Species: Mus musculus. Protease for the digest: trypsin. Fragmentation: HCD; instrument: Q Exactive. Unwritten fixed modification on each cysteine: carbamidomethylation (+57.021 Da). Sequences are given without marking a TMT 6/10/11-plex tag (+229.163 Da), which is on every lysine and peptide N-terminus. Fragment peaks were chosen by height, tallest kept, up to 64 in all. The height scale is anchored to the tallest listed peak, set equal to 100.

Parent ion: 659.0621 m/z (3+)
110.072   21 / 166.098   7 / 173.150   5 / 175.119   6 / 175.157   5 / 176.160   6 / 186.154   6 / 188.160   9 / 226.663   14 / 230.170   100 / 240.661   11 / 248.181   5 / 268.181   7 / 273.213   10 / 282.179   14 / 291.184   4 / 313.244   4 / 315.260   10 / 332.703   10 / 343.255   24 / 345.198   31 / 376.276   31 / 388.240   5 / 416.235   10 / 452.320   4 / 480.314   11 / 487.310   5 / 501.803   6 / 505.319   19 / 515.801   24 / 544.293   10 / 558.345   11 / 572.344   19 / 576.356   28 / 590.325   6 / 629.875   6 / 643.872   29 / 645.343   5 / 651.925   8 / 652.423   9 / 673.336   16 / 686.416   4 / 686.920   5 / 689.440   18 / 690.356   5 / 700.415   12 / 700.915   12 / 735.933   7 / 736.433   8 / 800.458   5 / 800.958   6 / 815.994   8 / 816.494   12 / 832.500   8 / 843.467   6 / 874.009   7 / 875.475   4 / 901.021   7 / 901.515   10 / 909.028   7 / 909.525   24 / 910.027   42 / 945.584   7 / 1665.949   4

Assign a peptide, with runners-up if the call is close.
* DAQEKLE(+14.02)LAEK (highly likely, 90%)

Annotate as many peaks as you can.
230.170 tag ion, 345.198 b1, 376.276 y1, 388.240 a2, 416.235 b2, 487.310 y2-H2O, 505.319 y2, 515.801 b5^2, 544.293 b3, 558.345 y3-H2O, 572.344 b6^2, 576.356 y3, 643.872 b7^2, 645.343 a4, 651.925 y7^2, 652.423 y7^2 isotope, 673.336 b4, 689.440 y4, 700.415 b8^2, 700.915 b8^2 isotope, 735.933 b9^2, 736.433 b9^2 isotope, 800.458 b10^2, 800.958 b10^2 isotope, 815.994 y10^2, 816.494 y10^2 isotope, 832.500 y5, 945.584 y6

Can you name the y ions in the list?
y1, y2, y3, y4, y5, y6, y7 and y10.

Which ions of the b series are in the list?
b1, b2, b3, b4, b5, b6, b7, b8, b9 and b10.

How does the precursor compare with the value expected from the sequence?
The calculated value is m/z 659.0608, and the resulting error is +2.0 ppm.

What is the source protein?
Tropomyosin alpha-3 chain (Tpm3, P21107), residues 67 to 77 (other genes whose proteins hold it: 1).